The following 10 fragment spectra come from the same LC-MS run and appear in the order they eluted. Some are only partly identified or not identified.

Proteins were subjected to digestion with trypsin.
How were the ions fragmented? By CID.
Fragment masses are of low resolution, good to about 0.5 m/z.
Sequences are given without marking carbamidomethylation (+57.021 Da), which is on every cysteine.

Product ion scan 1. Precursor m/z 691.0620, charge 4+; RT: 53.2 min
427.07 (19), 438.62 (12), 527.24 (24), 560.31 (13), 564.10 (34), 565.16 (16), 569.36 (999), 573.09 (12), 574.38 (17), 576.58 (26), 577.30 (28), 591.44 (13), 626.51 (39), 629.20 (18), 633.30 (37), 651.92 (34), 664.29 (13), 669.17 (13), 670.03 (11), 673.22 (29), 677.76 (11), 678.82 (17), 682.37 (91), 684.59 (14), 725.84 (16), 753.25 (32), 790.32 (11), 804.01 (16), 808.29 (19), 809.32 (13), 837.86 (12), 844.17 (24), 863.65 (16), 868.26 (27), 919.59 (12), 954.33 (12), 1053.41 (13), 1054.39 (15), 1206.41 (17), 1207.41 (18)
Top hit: ASGEHVTEEEIESLMKDGDKN(+0.98)NDGR
Confidence: low
Other contenders: ASGEHVTEEEIESLMKDGDKNN(+0.98)DGR [low]
Peaks accounted for, assuming the first: b7+ or y12++ 682.37, y12-H2O++ 673.22, y14+++ 527.24

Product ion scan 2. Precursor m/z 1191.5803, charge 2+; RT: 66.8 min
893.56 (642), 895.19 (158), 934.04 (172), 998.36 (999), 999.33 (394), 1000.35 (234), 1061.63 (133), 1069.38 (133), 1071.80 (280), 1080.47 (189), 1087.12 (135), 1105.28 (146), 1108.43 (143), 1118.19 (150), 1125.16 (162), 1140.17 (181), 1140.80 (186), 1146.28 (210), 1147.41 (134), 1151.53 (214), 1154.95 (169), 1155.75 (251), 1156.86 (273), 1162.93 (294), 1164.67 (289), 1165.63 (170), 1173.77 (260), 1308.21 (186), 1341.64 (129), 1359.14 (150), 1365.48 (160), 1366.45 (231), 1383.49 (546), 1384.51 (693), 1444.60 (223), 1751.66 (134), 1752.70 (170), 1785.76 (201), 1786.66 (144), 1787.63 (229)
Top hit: TQASLEPEAEDLVPPPTSGWEK picked at isotope +1
Confidence: low
Other contenders: none
Peaks accounted for: y9+ 998.36, b13+ 1383.49, y9+ isotope 999.33, y10-NH3+ 1080.47, y21++ 1140.80, y16+ isotope 1752.70, y16+ 1751.66

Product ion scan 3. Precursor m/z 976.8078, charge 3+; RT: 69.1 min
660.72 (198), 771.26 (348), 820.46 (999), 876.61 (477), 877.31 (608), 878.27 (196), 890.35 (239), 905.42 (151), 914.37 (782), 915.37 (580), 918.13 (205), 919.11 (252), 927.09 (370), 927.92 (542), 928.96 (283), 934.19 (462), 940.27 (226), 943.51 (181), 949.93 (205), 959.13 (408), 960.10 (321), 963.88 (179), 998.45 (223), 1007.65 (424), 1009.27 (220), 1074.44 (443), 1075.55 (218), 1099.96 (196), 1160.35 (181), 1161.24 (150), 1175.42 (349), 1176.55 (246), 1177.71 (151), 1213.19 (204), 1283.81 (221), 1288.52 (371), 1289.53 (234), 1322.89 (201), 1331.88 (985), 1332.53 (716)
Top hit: AGHPFMWN(+0.98)QHLGYVLTCPSNLGTGLR picked at isotope +1
Confidence: low
Other contenders: AGHPFMWNEHLGYVLTCPSNLGTGLR picked at isotope +1 [very low]
Peaks accounted for, assuming the first: b14++ 820.46, y23++ 1331.88, y9+ 914.37, b15++ 877.31, y9+ isotope 915.37, y10+ 1074.44, b17++ 1007.65, y12+ 1288.52, b16++ 927.09, y11+ 1175.42, b13++ or b20+++ 771.26, y11+ isotope 1176.55, y12+ isotope 1289.53, b17-H2O++ 998.45, y10+ isotope 1075.55, b21++ 1213.19, b11++ 660.72, b19++ 1099.96

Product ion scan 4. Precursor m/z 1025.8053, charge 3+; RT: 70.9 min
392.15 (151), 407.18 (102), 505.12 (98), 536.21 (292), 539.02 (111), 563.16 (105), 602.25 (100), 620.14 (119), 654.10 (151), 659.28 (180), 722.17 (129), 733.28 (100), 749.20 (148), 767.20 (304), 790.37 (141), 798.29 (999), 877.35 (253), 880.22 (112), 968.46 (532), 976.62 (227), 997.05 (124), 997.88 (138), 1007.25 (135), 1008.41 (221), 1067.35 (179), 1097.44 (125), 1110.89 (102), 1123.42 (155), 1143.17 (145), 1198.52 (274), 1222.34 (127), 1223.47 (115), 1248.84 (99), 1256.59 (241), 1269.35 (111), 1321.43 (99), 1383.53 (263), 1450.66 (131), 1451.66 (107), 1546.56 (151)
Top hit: LKEAQNTCAMLTTFNEVDMSNIQEMR picked at isotope +1
Confidence: very low
Other contenders: none
Peaks accounted for: y13-H2O++ or y13-NH3++ 798.29, y7+ 877.35, b22++ 1256.59, b17++ 976.62, y8+ 1008.41, y5-NH3+ 659.28, y9+ 1123.42, b20++ 1143.17, y6+ 790.37, b25++ 1450.66, y4+ 563.16, y12++ 733.28

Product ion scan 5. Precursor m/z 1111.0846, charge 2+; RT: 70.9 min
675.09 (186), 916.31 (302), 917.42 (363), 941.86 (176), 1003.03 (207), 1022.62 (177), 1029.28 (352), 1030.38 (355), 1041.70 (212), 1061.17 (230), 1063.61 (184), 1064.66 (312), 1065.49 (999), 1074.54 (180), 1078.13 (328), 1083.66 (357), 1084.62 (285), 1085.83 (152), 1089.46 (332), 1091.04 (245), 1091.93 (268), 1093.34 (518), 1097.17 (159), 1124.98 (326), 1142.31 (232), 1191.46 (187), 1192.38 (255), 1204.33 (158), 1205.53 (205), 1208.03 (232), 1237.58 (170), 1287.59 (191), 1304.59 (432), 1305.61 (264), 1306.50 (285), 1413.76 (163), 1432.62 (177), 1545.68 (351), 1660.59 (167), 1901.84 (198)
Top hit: GHLDNISNNLLIGAINIEN(+0.98)GK picked at isotope +1
Confidence: low
Other contenders: none
Peaks accounted for: b12+ 1304.59, y10+ 1029.28, b15+ 1545.68, b10+ 1078.13, y9+ 916.31, b12+ isotope 1305.61, y11+ 1142.31, b10-NH3+ 1061.17, b18+ 1901.84, b12-NH3+ 1287.59, b11+ 1191.46, y6+ 675.09, b14+ 1432.62, y12-H2O+ 1237.58

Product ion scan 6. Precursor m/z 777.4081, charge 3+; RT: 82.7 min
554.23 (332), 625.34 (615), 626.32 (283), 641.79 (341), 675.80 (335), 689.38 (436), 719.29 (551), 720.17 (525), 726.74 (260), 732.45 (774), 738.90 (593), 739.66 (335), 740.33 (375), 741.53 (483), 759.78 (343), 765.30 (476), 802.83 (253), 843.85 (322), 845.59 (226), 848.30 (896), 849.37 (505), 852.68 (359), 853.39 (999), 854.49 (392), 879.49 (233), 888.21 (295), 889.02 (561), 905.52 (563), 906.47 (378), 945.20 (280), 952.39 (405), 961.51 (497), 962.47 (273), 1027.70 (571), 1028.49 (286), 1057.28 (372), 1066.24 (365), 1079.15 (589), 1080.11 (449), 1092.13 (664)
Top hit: VVELLADIVQNSSLEDSQIEK picked at isotope +1
Confidence: high
Other contenders: none
Peaks accounted for: b8+ 853.39, y7+ 848.30, b20++ 1092.13, b6+ or y11++ 625.34, y13++ 738.90, b19++ 1027.70, y6+ 719.29, y7+ isotope 849.37, y8+ 961.51, b14++ 741.53, y12++ 689.38, b9+ 952.39, b8+ isotope 854.49, b7+ 740.33, y19++ 1066.24, b12++ 641.79, b5+ 554.23, y16++ 888.21, y17++ 945.20, y8+ isotope 962.47, y16-H2O++ 879.49

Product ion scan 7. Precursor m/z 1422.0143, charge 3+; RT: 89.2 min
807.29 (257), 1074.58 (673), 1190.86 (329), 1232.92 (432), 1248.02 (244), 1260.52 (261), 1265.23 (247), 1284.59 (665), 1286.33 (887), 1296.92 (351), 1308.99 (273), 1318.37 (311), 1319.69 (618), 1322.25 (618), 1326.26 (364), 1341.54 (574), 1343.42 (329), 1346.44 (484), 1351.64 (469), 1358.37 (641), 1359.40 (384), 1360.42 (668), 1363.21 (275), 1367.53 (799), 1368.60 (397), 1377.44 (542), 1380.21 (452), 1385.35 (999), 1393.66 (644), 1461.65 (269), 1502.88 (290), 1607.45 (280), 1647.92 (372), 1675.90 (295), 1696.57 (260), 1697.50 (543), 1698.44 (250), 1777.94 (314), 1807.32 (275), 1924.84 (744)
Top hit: LTVAGGAISTPLTDQTVAESQEAVFECEVAN(+0.98)PESEGEWLK
Confidence: low
Other contenders: none
Peaks accounted for: y16+ 1924.84, y9+ 1074.58, y22++ 1284.59, y30++ 1697.50, y15+ 1777.94, b29++ 1502.88, b26++ 1308.99, y11+ 1260.52

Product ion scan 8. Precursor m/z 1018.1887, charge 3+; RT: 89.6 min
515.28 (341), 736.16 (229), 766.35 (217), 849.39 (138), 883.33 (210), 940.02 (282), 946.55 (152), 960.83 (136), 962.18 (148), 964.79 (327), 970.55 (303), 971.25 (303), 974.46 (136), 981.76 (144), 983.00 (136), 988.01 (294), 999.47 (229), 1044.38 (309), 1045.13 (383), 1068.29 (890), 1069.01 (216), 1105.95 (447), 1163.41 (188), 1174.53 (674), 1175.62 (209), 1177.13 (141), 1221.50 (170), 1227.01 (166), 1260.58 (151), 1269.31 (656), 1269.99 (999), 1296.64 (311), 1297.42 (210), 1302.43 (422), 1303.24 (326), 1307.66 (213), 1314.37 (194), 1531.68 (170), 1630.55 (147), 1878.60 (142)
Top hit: LVIAN(+0.98)ALIEDEGEYVFTPDAYNVPLSAK
Confidence: low
Other contenders: none
Peaks accounted for: b23++ 1269.99, y11+ 1174.53, y5+ 515.28, b17++ 940.02, b14++ 766.35, y11+ isotope 1175.62, b21++ 1163.41, b12-H2O+ 1221.50, b14+ 1531.68, y22-H2O++ or y22-NH3++ 1227.01, b23-H2O++ 1260.58

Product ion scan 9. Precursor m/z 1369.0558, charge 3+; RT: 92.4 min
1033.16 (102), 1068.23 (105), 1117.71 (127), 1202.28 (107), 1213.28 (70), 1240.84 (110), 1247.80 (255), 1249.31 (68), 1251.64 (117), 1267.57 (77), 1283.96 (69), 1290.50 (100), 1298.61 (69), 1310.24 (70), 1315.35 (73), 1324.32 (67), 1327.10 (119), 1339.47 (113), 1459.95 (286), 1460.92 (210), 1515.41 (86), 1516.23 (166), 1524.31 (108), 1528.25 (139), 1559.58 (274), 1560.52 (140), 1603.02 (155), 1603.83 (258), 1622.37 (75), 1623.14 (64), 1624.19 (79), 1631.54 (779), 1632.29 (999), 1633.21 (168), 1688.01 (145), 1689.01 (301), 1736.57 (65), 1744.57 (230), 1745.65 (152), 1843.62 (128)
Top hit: SFQGPVLIGSAQGGVN(+0.98)IEDVAAEN(+0.98)PEAIVKEPIDIVEGIK
Confidence: very low
Other contenders: SFQGPVLIGSAQ(+0.98)GGVN(+0.98)IEDVAAENPEAIVKEPIDIVEGIK [very low]; SFQGPVLIGSAQGGVNIEDVAAEN(+0.98)PEAIVKEPIDIVEGIK picked at isotope +1 [very low]; SFQGPVLIGSAQ(+0.98)GGVNIEDVAAENPEAIVKEPIDIVEGIK picked at isotope +1 [very low]
Peaks accounted for, assuming the first: y32++ 1632.29, y33++ 1689.01, y31++ 1603.83, y36++ 1843.62, b27++ 1327.10, y11+ 1240.84, y19++ 1033.16, y34-H2O++ 1736.57

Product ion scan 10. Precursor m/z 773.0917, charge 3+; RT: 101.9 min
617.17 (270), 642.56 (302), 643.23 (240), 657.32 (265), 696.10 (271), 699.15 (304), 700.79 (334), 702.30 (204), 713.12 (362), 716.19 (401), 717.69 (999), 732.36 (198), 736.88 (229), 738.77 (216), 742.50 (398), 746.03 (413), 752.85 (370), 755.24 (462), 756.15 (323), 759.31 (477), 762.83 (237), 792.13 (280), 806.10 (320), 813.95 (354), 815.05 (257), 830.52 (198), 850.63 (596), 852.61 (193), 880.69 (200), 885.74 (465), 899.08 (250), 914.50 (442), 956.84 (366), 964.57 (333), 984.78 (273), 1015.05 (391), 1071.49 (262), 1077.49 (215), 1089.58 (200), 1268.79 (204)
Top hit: TAAFLLPILSQIYADGPGEALR picked at isotope +1
Confidence: very low
Other contenders: none
Peaks accounted for: y16++ 850.63, b13++ 716.19, b20++ 1015.05, y7+ 699.15, b7-H2O+ 696.10, b6+ 617.17, b21++ 1071.49, b12+ 1268.79